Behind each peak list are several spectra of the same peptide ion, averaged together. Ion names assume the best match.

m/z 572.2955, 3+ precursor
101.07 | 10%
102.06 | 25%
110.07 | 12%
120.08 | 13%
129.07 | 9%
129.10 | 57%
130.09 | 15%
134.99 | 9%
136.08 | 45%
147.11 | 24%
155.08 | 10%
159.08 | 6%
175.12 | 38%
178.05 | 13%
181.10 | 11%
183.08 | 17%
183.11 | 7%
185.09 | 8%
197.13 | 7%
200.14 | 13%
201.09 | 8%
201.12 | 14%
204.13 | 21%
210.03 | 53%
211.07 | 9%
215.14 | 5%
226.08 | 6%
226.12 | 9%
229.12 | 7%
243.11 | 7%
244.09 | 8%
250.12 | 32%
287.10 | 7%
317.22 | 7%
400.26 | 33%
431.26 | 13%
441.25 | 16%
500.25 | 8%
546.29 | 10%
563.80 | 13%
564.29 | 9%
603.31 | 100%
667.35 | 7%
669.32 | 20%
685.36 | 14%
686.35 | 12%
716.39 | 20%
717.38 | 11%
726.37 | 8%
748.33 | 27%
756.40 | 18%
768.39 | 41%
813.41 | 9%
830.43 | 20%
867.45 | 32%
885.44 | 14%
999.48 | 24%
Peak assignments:
ion	m/z
y1	147.11
y2	204.13
y3	317.22
y4	431.26
y5	546.29
y6	603.31
y7	716.39
y8	830.43
b2	129.07
b3	243.11
b8	685.36
b9	756.40
b10	885.44
b11	999.48
b11++	500.25
y1-H2O	129.10
y1-NH3	130.09
y8-NH3	813.41
b3-NH3	226.08
b8-H2O	667.35
a2	101.07
int GDN	287.10
immonium E	102.06
Proposed peptide: AGNKLGGSAENIGDNLGK
Est. probability: 0.99
Competing matches: nothing close
Formula: C70H119N23O27
Calculated monoisotopic mass: 1713.8646 Da
Order not shown by the fragments: A1-G2, K4-S8

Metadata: Material from Escherichia coli was analysed. Fragmentation type: HCD.